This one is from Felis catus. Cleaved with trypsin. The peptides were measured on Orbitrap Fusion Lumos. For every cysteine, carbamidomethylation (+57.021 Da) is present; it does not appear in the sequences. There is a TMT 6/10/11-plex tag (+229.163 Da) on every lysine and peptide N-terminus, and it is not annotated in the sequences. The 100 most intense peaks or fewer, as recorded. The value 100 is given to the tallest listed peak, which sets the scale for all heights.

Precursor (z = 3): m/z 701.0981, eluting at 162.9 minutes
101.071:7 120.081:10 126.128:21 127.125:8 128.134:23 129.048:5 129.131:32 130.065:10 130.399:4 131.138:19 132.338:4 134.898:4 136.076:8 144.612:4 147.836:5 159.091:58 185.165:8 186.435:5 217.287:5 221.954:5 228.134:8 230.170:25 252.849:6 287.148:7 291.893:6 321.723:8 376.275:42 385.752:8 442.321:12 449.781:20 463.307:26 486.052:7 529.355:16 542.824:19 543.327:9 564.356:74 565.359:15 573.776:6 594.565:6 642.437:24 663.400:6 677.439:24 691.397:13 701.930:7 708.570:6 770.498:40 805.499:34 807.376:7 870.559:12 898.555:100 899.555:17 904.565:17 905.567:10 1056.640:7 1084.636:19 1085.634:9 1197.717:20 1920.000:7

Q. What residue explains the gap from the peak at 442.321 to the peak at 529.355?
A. It works out to 87.034, which fits serine (S) (residue mass 87.032).

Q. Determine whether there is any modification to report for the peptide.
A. Nope.

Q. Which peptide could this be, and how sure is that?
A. LVSLQQWLVQLTSK (confidence 99%)

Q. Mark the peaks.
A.
898.555	b6
564.356	y3
159.091	Imm-W
376.275	y1
770.498	b5
805.499	y5
129.131	reporter
463.307	y2
230.170	intact tag
642.437	b4
677.439	y4
128.134	reporter
126.128	reporter
1197.717	b8
1084.636	b7
131.138	reporter
899.555	b6 isotope
904.565	y6
529.355	b3
565.359	y3 isotope
870.559	a6
442.321	b2
905.567	y6 isotope
1085.634	b7 isotope
127.125	reporter
228.134	internal-VQ
101.071	Imm-Q
1056.640	a7

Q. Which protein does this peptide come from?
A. ATP synthase F(0) complex subunit a (MT-ATP6, P48894), residues 42 to 55 (shared; other genes: 1).

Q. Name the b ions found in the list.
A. b2, b3, b4, b5, b6, b7 and b8.

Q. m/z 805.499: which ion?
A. The identity of the m/z 805.499 peak is y5: the last 5 residues (QLTSK), charge 1+.